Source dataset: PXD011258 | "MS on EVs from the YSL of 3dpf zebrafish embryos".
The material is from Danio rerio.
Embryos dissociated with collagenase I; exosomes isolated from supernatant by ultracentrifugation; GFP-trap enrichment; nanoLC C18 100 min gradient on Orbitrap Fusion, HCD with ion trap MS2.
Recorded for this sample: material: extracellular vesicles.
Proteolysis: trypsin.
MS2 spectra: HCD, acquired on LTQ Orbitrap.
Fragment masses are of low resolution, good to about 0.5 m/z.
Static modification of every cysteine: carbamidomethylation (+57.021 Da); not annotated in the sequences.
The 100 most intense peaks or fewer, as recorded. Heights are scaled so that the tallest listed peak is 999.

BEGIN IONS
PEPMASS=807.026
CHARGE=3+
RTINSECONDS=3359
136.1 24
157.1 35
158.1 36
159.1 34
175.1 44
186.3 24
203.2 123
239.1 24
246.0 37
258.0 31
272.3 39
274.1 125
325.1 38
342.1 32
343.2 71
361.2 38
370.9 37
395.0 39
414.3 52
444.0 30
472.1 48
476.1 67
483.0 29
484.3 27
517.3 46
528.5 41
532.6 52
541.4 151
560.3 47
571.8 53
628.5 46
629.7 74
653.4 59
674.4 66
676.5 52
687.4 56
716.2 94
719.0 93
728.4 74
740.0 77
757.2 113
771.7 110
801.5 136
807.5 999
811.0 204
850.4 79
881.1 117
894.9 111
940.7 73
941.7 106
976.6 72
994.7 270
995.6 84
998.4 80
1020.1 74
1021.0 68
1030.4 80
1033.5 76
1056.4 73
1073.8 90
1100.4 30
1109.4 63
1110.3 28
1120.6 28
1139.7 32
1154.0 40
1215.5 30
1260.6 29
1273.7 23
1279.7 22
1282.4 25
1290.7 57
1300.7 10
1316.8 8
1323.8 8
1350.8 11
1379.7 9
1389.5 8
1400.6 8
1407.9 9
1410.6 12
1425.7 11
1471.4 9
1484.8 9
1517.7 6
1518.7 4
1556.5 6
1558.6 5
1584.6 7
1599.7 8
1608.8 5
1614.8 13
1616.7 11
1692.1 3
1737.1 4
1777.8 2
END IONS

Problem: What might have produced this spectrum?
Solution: SDASANLDEHTASHM[Oxidation]CSLSLTR
Match confidence: near certain

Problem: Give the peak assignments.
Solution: 157.1 = y1-18 | 158.1 = y1-17 | 175.1 = y1 | 203.2 = b2 | 246.0 = a3 | 274.1 = b3 | 343.2 = b4-18 | 361.2 = b4 | 414.3 = b5-18 | 476.1 = y4 | 676.5 = y6 | 687.4 = y18^3 | 716.2 = y19^3 | 719.0 = b14^2 | 740.0 = y20^3 | 757.2 = b8-17 | 881.1 = y15^2 | 994.7 = y17^2 | 1030.4 = y18^2 | 1073.8 = y19^2 | 1109.4 = y20^2 | 1120.6 = y9 | 1379.7 = y12

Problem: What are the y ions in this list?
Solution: y1, y4, y6, y9, y12, y15, y17, y18, y19 and y20.

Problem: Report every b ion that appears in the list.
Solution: b2, b3, b4 and b14.